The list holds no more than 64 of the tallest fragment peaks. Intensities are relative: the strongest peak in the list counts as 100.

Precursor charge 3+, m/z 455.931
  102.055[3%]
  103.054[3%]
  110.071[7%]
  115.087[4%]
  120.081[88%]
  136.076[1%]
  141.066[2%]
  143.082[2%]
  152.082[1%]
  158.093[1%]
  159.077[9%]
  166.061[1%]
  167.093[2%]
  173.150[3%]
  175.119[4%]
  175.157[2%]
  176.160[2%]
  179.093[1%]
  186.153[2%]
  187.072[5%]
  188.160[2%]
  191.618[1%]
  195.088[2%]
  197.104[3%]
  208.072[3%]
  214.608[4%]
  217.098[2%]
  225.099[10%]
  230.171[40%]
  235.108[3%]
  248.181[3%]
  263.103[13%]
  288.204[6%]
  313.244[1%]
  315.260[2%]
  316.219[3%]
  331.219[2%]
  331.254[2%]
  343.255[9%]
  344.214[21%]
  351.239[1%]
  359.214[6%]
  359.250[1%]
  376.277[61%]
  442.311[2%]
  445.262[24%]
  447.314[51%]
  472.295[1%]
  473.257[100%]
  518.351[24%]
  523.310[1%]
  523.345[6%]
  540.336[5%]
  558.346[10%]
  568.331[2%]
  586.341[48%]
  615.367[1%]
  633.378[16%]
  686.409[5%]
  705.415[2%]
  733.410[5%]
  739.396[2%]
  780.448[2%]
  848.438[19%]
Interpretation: [+229.1629]-NELFDAAK[+229.1629] - 99%
PTMs: a TMT 6/10/11-plex tag on the N-terminus and a TMT 6/10/11-plex tag on K8 | Chemical formula: C56[13C]8H102N12[15N]2O18 | Intensity explained: 83% | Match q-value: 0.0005 | Source protein: ATP-dependent RNA helicase DHX30 (DHX30, Q7L2E3) | Location: 131-138 | Protein's organism: Homo sapiens | Neutral mass: 1364.771 Da | Residues whose order the peaks leave open: none
Labelled peaks:
  102.055[3%] = E immonium
  103.054[3%] = none
  110.071[7%] = none
  115.087[4%] = int(AA-CO)
  120.081[88%] = F immonium
  136.076[1%] = none
  141.066[2%] = none
  143.082[2%] = int(AA)
  152.082[1%] = none
  158.093[1%] = none
  159.077[9%] = int(DA-CO)
  166.061[1%] = none
  167.093[2%] = none
  173.150[3%] = none
  175.119[4%] = none
  175.157[2%] = none
  176.160[2%] = none
  179.093[1%] = none
  186.153[2%] = none
  187.072[5%] = int(DA)
  188.160[2%] = none
  191.618[1%] = none
  195.088[2%] = none
  197.104[3%] = none
  208.072[3%] = none
  214.608[4%] = none
  217.098[2%] = none
  225.099[10%] = none
  230.171[40%] = cleaved tag
  235.108[3%] = int(FD-CO)
  248.181[3%] = none
  263.103[13%] = int(FD)
  288.204[6%] = none
  313.244[1%] = none
  315.260[2%] = none
  316.219[3%] = a(1)
  331.219[2%] = none
  331.254[2%] = none
  343.255[9%] = none
  344.214[21%] = b(1)
  351.239[1%] = none
  359.214[6%] = none
  359.250[1%] = y(1)-NH3
  376.277[61%] = y(1)
  442.311[2%] = none
  445.262[24%] = a(2)
  447.314[51%] = y(2)
  472.295[1%] = none
  473.257[100%] = b(2)
  518.351[24%] = y(3)
  523.310[1%] = none
  523.345[6%] = none
  540.336[5%] = none
  558.346[10%] = a(3)
  568.331[2%] = b(3)-H2O
  586.341[48%] = b(3)
  615.367[1%] = y(4)-H2O
  633.378[16%] = y(4)
  686.409[5%] = none
  705.415[2%] = a(4)
  733.410[5%] = b(4)
  739.396[2%] = none
  780.448[2%] = y(5)
  848.438[19%] = b(5)

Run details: Sample species: Homo sapiens. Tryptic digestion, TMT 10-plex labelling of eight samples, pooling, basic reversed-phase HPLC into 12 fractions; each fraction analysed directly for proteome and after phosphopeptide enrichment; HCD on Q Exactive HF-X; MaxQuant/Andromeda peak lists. Recorded for this sample: strain: iPSC line with NKX2-1 GFP and SFTPC tdTomato reporters; material: iPSC-derived alveolar epithelial type 2 cells; genotype: doxycycline-inducible KRAS G12D in AAVS1; extract: whole proteome; tmt mix: doxycycline vs vehicle. The proteins had been digested by trypsin. Mass spectrometer used: Q Exactive HF-X. The software merged each recognised isotope cluster into one peak at charge 1.